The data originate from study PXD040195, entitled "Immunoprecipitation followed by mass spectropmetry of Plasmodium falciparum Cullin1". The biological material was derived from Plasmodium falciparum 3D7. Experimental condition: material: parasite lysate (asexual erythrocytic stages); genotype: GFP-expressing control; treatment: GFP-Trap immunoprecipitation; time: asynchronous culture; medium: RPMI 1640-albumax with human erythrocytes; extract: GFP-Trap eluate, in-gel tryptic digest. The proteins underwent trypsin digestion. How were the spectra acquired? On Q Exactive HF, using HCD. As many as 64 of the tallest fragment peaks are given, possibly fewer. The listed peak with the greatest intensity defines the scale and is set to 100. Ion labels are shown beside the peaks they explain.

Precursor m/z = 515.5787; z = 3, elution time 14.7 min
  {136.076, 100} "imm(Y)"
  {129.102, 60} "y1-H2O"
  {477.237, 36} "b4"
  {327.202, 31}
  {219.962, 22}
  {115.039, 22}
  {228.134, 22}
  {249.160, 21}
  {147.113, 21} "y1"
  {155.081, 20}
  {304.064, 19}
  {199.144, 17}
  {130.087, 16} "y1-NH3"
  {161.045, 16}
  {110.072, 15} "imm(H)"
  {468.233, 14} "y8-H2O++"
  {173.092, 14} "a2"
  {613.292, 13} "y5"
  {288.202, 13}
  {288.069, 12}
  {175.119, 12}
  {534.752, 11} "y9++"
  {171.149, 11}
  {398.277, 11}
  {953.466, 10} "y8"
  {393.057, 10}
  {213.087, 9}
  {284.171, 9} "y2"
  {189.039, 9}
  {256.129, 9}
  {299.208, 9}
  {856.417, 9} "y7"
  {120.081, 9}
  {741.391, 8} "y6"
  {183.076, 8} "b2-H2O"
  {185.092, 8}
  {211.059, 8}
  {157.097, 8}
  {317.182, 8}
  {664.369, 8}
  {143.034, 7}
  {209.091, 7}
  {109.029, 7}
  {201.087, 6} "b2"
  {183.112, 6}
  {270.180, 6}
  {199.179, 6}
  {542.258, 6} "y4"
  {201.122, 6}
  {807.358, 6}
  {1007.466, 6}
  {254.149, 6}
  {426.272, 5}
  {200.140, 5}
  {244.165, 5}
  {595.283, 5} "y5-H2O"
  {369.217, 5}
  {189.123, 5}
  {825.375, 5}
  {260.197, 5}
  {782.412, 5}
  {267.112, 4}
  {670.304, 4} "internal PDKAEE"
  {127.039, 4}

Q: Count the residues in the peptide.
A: 13 residues.

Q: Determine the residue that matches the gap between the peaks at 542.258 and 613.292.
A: For a gap of 71.034, the match is alanine (A), with residue mass 71.037.

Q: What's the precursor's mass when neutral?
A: Taking the proton mass 1.00728 off the m/z and then multiplying by 3 gives 1543.714 Da.

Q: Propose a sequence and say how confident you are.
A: EAYIDPDKAEEHK
Assignment confidence: 99%

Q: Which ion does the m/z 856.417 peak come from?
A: m/z 856.417, ion y7, the last 7 residues (DKAEEHK), charge 1+.